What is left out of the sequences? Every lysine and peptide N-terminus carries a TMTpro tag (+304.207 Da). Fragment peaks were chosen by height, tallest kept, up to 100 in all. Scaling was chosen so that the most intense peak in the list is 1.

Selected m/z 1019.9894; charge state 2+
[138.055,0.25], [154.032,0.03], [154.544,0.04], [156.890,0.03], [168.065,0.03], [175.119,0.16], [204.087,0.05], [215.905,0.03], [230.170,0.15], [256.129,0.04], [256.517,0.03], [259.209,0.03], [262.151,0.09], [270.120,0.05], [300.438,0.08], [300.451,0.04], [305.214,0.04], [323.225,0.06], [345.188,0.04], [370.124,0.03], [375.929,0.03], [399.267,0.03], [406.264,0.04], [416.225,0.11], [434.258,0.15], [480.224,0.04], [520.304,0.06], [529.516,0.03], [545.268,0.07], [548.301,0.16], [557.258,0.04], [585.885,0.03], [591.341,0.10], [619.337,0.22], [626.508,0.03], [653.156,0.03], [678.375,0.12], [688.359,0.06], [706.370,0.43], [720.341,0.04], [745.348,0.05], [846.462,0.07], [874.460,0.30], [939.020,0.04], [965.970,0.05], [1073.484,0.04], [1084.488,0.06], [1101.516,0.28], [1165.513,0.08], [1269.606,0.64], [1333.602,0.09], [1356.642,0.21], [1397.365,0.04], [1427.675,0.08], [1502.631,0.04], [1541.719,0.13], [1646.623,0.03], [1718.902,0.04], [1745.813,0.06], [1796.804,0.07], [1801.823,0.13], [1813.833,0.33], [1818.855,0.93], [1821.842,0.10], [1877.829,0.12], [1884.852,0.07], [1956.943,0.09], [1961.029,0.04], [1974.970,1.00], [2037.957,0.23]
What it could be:
1. ENASPAPGTTAEEAM[Oxidation]SR	0.99
Mods: oxidation on M15; Formula: C76[13C]7H136N22[15N]2O33S; Calculated mass: 2037.9598 Da; Mass error: +2.2 ppm; Explained intensity: 46%; Bonds covered: 8 of 16; Organism: Homo sapiens; Precursor neutral mass: 2037.964 Da
Assignments: {"y1": 175.119, "int. ASP": 256.129, "y2": 262.151, "cleaved tag": 305.214, "y3-CH4SO": 345.188, "a1": 406.264, "y4-CH4SO": 416.225, "b1": 434.258, "y4": 480.224, "a2": 520.304, "y5-CH4SO": 545.268, "b2": 548.301, "int. PGTTAE": 557.258, "a3": 591.341, "b3": 619.337, "a4": 678.375, "b4-H2O": 688.359, "b4": 706.370, "y7-CH4SO": 745.348, "a6": 846.462, "b6": 874.460, "y11-CH4SO": 1101.516, "y11": 1165.513, "y13-CH4SO": 1269.606, "y13": 1333.602, "y14-CH4SO": 1356.642, "y15-CH4SO": 1427.675, "y16-CH4SO": 1541.719}

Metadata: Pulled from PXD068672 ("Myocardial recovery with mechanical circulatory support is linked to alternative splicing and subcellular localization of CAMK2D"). Species sampled: Homo sapiens. SP3 digestion with Lys-C/trypsin, serial TiO2 then Fe-NTA phosphopeptide enrichment, TMTpro labelling, high-pH reversed-phase fractionation into 12 fractions, nanoLC C18 on Q Exactive HF-X, MS2 by HCD. Experimental condition: material: left ventricular myocardium. Proteins were cut into peptides with trypsin. Recorded on Q Exactive HF-X. Fragment peaks have been charge-reduced to 1+ wherever their charge could be determined.